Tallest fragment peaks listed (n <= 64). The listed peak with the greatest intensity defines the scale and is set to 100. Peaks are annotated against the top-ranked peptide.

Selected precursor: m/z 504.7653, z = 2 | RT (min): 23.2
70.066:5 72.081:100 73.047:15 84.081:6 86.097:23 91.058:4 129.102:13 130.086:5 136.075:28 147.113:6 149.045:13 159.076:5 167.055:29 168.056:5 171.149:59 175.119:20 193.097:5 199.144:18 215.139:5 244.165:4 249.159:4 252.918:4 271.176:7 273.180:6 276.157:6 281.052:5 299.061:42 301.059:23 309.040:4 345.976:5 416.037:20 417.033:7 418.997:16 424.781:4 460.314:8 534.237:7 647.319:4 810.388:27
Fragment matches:
immonium V 72.081
immonium K-NH3 84.081
immonium L/I 86.097
y1-H2O 129.102
y1-NH3 130.086
immonium Y 136.075
y1 147.113
a2 171.149
b2 199.144
y2 276.157
y4 534.237
y5 647.319
y6 810.388
What it could be:
1. VVYLEEEK (high)
Modified residues: none
Formula: C46H73N9O16
Monoisotopic mass: 1007.5175 Da
Explained intensity: 54%
Observed mass: 1007.516 Da

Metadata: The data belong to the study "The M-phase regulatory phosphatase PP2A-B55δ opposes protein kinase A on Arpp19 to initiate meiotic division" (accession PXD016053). This sample is of Xenopus laevis origin. Digestion enzyme: trypsin. The mass spectrometer used for acquisition was Q Exactive Plus.